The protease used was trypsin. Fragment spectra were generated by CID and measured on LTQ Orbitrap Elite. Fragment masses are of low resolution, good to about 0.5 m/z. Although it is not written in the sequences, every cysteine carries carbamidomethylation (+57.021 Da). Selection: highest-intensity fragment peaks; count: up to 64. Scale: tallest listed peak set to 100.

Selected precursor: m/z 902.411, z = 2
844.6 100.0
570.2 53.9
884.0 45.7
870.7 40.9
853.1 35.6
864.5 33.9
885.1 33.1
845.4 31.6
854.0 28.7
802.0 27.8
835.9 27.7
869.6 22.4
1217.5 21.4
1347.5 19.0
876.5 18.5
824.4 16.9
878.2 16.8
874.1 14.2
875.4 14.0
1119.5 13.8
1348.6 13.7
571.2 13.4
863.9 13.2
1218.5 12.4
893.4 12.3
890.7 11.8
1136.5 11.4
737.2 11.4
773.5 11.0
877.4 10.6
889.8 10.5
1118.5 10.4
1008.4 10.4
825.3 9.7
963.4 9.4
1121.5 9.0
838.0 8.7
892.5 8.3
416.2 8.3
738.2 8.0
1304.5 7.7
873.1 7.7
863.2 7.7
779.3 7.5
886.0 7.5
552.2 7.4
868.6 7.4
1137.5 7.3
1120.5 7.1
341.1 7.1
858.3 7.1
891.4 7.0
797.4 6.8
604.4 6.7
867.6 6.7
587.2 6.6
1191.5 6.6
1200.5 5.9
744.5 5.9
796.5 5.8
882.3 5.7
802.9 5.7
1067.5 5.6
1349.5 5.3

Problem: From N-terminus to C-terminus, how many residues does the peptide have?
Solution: It has 17 residues.

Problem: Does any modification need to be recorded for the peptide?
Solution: Yes, the following: phosphorylation on S12.

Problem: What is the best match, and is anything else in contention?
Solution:
1. SNGPTPELLASS(+79.97)PPDNK (0.90)

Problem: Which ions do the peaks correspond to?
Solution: 570.2 y5, 853.1 prec-98^2, 802.0 y15^2, 1217.5 b12-17, 1347.5 y12, 824.4 y7, 878.2 y8-17, 1348.6 y12 13C, 571.2 y5 13C, 1218.5 b12-17 13C, 893.4 prec-18^2, 1136.5 b12-98, 737.2 y6, 773.5 y14^2, 1008.4 y9, 825.3 y7 13C, 963.4 b10-17, 1121.5 y10, 892.5 b9-17, 779.3 b8-17, 1137.5 b12-98 13C, 891.4 b9-18, 797.4 y8-98, 796.5 b8, 1067.5 b11

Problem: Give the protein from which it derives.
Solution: FERM, ARHGEF and pleckstrin domain-containing protein 1 (Farp1, F8VPU2), residues 864 to 880.